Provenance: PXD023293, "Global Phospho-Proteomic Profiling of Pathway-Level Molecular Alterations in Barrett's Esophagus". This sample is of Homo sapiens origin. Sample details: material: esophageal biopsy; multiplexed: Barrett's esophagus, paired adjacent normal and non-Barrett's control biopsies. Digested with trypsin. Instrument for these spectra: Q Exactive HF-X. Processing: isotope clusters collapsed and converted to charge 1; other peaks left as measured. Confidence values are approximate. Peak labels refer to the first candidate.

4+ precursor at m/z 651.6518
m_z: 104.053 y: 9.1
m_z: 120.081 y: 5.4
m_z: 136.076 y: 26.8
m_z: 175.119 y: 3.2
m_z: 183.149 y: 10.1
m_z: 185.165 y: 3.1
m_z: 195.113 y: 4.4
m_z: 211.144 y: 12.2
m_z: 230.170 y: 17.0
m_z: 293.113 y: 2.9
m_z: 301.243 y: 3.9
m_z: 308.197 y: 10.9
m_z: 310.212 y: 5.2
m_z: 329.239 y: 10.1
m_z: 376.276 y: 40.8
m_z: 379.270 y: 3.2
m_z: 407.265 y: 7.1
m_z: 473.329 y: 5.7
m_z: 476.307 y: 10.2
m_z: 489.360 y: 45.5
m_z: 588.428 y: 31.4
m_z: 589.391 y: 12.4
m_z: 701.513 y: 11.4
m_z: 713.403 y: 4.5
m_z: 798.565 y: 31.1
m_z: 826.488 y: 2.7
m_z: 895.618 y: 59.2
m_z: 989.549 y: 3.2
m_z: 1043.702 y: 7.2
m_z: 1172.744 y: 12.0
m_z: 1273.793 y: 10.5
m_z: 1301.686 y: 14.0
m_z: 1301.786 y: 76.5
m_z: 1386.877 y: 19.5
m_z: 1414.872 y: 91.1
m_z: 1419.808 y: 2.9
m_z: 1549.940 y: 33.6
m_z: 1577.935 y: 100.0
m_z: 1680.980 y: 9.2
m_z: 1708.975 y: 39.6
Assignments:
b9: 1577.935
b8: 1414.872
b7: 1301.786
y6: 895.618
y2: 489.360
y1: 376.276
b10: 1708.975
a9: 1549.940
y3: 588.428
y5: 798.565
Y immonium: 136.076
a8: 1386.877
cleaved tag: 230.170
b3: 589.391
internal-LP: 211.144
b6: 1172.744
y4: 701.513
internal-PPL: 308.197
a7: 1273.793
b2: 476.307
b1: 329.239
internal-LP-CO: 183.149
a10: 1680.980
M immonium: 104.053
b5: 1043.702
internal-PPLV: 407.265
F immonium: 120.081
internal-PLV: 310.212
internal-PK[TMT6plex]EE: 713.403
internal-PP: 195.113
a1: 301.243
internal-PK[TMT6plex]EELY: 989.549
internal-PK[TMT6plex]EEL: 826.488
Possible identities: {"[TMT6plex]-VFLPK[TMT6plex]EELYMPPLVIK[TMT6plex]": "firm, 99%"}
Modifications: a TMT 6/10/11-plex tag on the N-terminus, a TMT 6/10/11-plex tag on K5 and a TMT 6/10/11-plex tag on K16
Elemental formula: C118[13C]12H210N21[15N]3O28S
Theoretical neutral mass: 2602.5781 Da
Intensity explained: 96%
Cleavages seen: 14 of 15
Protein: Myoferlin (MYOF, Q9NZM1)
Taxon: Homo sapiens
Residues whose order the peaks leave open: P4-K5